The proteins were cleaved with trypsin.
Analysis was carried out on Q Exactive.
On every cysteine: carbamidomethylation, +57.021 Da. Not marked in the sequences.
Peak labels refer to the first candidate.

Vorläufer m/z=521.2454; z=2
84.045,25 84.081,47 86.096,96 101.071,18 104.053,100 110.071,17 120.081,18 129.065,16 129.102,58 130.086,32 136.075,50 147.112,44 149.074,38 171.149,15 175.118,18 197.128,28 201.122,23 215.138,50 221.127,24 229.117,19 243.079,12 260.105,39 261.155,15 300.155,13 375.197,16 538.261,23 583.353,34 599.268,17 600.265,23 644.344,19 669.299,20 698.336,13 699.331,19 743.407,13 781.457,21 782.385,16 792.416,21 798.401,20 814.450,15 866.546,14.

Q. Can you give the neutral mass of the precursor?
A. The expression (m/z − 1.00728) × 2 evaluates to 1040.476 Da.

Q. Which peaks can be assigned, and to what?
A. 147.112 is y1 +K | 261.155 is y2 +N | 375.197 is y3 +N | 538.261 is y4 +Y | 669.299 is y5 +M | 782.385 is y6 +L | 260.105 is b2 +MQ | 129.102 is y1-H2O | 130.086 is y1-NH3 | 243.079 is b2-NH3 | 84.045 is Q-NH3 immonium | 84.081 is K-NH3 immonium | 86.096 is L/I immonium | 101.071 is Q immonium | 104.053 is M immonium | 136.075 is Y immonium

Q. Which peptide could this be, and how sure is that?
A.
* MQLMYNNK	0.99

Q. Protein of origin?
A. Saccharopine dehydrogenase-like oxidoreductase (MEDL_48188, A0A8S3TPZ8), residues 46 to 53.

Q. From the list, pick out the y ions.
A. y1, y2, y3, y4, y5 and y6.